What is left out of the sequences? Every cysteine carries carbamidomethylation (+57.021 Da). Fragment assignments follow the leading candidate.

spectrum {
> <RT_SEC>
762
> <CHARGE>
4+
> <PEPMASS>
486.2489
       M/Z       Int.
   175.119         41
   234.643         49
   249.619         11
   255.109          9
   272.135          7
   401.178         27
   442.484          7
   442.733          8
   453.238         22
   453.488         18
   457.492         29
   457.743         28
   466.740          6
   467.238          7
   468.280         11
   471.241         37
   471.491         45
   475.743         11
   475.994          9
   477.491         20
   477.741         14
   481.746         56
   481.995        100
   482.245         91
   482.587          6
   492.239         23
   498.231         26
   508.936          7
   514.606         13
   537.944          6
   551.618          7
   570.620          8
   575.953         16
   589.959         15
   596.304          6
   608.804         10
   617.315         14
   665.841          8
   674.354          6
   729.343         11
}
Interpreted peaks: [(175.119, "y1 +R"), (468.280, "y3 +HR"), (234.643, "y3²⁺"), (674.354, "y10²⁺"), (514.606, "y12³⁺ +PP"), (457.492, "y14⁴⁺ +RE"), (272.135, "b2 +DR"), (401.178, "b3 +E"), (498.231, "b4 +P"), (249.619, "b4²⁺"), (492.239, "b12³⁺"), (589.959, "b14³⁺ +HR"), (617.315, "y9-NH3²⁺"), (665.841, "y10-NH3²⁺"), (255.109, "b2-NH3"), (729.343, "b12-NH3²⁺"), (481.746, "parent-H2O⁴⁺"), (481.995, "parent-NH3⁴⁺"), (457.743, "y14⁴⁺ 13C"), (482.245, "parent-NH3⁴⁺ 13C")]
Likeliest peptide: DREPPPPERERDHRR (0.90)
Modifications: none | Elemental formula: C79H128N32O26 | Precursor error: -0.6 ppm | Bond coverage: 7 of 14 | Protein's organism: Trichoplusia ni

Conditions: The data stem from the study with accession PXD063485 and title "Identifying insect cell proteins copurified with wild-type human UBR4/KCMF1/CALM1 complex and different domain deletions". Biological source: Trichoplusia ni. Conditions of this sample: strain: High Five cells; material: purified recombinant human UBR4/KCMF1/CALM1 complex with copurified insect proteins; extract: HisTrap affinity and size-exclusion purification. The protein sample was treated with Asp-N for digestion. For these measurements the instrument was Orbitrap Exploris 480 and fragmentation was done by HCD.